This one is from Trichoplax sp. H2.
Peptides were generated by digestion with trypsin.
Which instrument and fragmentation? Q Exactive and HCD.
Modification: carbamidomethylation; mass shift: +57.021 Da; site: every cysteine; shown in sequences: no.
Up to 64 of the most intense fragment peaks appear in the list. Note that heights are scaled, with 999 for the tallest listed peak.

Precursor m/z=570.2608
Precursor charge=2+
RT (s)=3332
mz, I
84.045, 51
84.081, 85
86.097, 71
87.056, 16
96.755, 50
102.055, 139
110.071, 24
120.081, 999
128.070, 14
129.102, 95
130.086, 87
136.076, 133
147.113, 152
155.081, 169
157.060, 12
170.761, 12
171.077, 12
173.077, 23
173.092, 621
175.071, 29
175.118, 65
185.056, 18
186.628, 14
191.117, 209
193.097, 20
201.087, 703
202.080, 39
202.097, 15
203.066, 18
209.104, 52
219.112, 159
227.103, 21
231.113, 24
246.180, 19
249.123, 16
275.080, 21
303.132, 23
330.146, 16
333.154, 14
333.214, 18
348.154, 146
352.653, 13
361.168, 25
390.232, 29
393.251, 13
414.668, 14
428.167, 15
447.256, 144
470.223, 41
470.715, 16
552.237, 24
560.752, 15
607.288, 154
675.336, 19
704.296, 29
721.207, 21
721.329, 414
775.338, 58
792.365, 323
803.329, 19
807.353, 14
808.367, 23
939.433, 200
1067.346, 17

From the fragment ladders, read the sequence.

The precursor, m/z 570.2608 with charge state 2+, has neutral mass 1138.507 Da.

y series, read from the C-terminus, beginning at water plus a proton (19.018):
y1 147.113: +128.095 = K
y2 246.180: +99.067 = V
y3 333.214: +87.034 = S
y4 390.232: +57.018 = G
y5 447.256: +57.024 = G
y6 607.288: +160.032 = C(+57.02)
y7 721.329: +114.041 = N
y8 792.365: +71.036 = A
y9 939.433: +147.068 = F
Last y -> MH+ (whole peptide): 200.08 = perhaps A + E (order unknown)

b ions, from the N-terminus, starting at a proton (1.007):
b2 201.087: +200.080 = perhaps A + E (order unknown)
b3 348.154: +147.067 = F

Putting the steps together: [200.080 Da]FANCGGSVK. This is not a full sequence.

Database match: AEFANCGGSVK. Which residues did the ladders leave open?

200.080 Da is AE, whose residues add up to 200.080.
Its calculated mass is 1138.508 Da, and the precursor gives 1138.507.

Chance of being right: 0.99
Identified fragments: imm(E-H2O) = 84.045, imm(K-NH3) = 84.081, imm(N) = 87.056, imm(E) = 102.055, imm(F) = 120.081, y1-H2O = 129.102, y1-NH3 = 130.086, y1 = 147.113, a2 = 173.092, int. FA-CO = 191.117, b2 = 201.087, int. GGS = 202.080, int. FA = 219.112, y2 = 246.180, int. NC = 275.080, b3-H2O = 330.146, int. FAN = 333.154, y3 = 333.214, b3 = 348.154, y7-NH3 2+ = 352.653, y7 2+ = 361.168, y4 = 390.232, y5 = 447.256, y9 2+ = 470.223, y6 = 607.288, y7-NH3 = 704.296, y7 = 721.329, y8-NH3 = 775.338, y8 = 792.365, y9 = 939.433